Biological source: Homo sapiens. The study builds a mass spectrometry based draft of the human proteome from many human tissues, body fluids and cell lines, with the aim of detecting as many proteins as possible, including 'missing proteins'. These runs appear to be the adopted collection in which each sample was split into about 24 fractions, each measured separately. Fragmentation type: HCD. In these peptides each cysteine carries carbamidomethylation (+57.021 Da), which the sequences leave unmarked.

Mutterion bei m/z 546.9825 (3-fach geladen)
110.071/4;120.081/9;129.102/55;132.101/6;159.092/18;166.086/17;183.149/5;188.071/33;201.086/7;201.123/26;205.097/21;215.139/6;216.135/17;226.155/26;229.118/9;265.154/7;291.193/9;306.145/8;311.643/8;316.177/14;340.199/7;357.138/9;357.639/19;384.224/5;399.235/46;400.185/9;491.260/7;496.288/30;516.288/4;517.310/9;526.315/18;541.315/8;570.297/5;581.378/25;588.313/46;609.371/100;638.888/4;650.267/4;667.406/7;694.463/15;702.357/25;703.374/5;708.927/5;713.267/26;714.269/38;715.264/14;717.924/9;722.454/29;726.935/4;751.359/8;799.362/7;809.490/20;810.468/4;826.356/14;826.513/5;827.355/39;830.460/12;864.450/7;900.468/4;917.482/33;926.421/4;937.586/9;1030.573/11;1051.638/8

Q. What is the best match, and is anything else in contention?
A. RLEPIISKNPKGTW
How sure: confident

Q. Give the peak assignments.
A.
159.092  imm(W)
201.123  internal-IS
205.097  y(1)
216.135  internal-SK
226.155  internal-PK
306.145  y(2)
340.199  internal-KNP
384.224  internal-PKGT
399.235  b(3)
491.260  y(4)
496.288  b(4)
517.310  b(9)-H2O^2
526.315  b(9)^2
541.315  parent-NH3^3
570.297  y(5)-H2O
581.378  a(5)
588.313  y(5)
609.371  b(5)
638.888  b(11)^2
667.406  b(12)^2
694.463  a(6)
702.357  y(6)
708.927  b(13)-H2O^2
717.924  b(13)^2
722.454  b(6)
809.490  b(7)
830.460  y(7)
900.468  y(8)-NH3
917.482  y(8)
937.586  b(8)
1030.573  y(9)
1051.638  b(9)

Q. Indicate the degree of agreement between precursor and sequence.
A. The expected m/z is 546.9824, making the error +0.2 ppm.

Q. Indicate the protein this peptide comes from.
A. Aldehyde oxidase (AOX1, Q06278), residues 1109 to 1122.